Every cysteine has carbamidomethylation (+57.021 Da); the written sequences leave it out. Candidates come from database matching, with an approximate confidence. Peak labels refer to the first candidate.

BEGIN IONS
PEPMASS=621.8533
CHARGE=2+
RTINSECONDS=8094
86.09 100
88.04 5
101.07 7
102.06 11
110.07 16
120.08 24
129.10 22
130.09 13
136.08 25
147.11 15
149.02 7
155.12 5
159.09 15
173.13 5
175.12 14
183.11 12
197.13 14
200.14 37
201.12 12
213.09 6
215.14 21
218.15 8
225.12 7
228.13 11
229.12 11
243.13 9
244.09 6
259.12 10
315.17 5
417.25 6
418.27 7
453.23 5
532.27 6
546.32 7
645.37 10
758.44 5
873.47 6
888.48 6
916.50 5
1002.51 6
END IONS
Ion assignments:
y2-H2O 200.14
y1-H2O 129.10
y1 147.11
y1-NH3 130.09
y2-NH3 201.12
y2 218.15
a1 101.07
b2-NH3 225.12
y5 546.32
y4 418.27
y8 888.48
immonium D 88.04
b4-NH3 453.23
Potential peptides:
- QLLDQVQSIAK (probable)
Theoretical neutral mass: 1241.6980 Da | Error: -4.7 ppm | Share of listed intensity explained: 29% | Bond coverage: 5 of 10 | Measured neutral mass: 1241.692 Da | Stretches of unproven order: Q1-L3, D4-V6, S8-I9
Further peaks fit a co-eluting peptide: ELEDLLDLER/2 at m/z 622.82, with y1 175.12, b2 243.13, y3 417.25, y4 532.27, y6 758.44, y7 873.47, y8 1002.51

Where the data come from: Taxon: Schistosoma mansoni. Sample conditions: material: male head; time: adult, 45 days after mouse infection; sex: male. Protease used: trypsin.